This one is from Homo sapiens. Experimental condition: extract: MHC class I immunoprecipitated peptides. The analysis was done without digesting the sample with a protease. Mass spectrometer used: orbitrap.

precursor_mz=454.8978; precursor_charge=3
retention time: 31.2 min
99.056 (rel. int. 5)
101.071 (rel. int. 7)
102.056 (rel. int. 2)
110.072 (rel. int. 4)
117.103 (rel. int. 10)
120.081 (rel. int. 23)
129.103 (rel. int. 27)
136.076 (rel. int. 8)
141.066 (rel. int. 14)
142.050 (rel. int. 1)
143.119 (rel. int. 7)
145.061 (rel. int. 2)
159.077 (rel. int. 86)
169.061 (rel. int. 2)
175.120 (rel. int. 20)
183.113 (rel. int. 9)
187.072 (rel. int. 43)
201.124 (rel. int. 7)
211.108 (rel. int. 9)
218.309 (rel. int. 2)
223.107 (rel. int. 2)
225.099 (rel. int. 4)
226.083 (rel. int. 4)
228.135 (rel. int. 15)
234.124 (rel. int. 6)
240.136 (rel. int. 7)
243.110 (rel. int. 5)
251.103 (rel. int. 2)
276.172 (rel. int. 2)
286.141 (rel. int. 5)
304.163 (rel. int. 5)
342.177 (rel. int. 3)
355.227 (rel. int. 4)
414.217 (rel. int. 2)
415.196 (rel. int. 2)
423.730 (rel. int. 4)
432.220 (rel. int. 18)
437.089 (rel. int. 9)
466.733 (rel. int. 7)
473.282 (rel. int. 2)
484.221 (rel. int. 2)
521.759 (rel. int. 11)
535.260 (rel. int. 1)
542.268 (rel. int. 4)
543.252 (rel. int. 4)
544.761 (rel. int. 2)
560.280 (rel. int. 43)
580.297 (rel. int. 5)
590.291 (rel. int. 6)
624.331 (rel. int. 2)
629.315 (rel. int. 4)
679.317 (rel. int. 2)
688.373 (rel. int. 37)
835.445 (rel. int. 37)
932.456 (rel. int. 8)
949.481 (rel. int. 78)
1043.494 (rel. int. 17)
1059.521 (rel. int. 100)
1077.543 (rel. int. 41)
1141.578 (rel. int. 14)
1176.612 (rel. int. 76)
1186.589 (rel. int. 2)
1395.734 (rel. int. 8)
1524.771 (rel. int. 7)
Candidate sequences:
1) DAVQNFKQQER: almost certain
PTMs: none; Calculated monoisotopic mass: 1361.6688 Da; Precursor mass error: +2.0 ppm; Bonds covered: 10 of 10; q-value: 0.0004; From protein: Dynein axonemal heavy chain 9 (DNAH9, Q9NYC9); Residues: 3364-3374; Taxon: Homo sapiens; Neutral mass: 1361.672 Da; Order not fixed by the main ion series: none
Matched peaks: y1 = 175.120 | y2 = 304.163 | y3 = 432.220 | y4 = 560.280 | y5 = 688.373 | y6 = 835.445 | y7 = 949.481 | y8 = 1077.543 | y9 = 1176.612 | y10^2+ = 624.331 | b2 = 187.072 | b3 = 286.141 | b9 = 1059.521 | y3-NH3 = 415.196 | y4-H2O = 542.268 | y4-NH3 = 543.252 | y7-NH3 = 932.456 | y7-NH3^2+ = 466.733 | y9-NH3^2+ = 580.297 | b2-H2O = 169.061 | b9-NH3^2+ = 521.759 | a2 = 159.077 | int. VQ = 228.135 | int. QN = 243.110 | int. FK = 276.172 | int. VQN = 342.177 | immonium Q = 101.071 | immonium E = 102.056 | immonium F = 120.081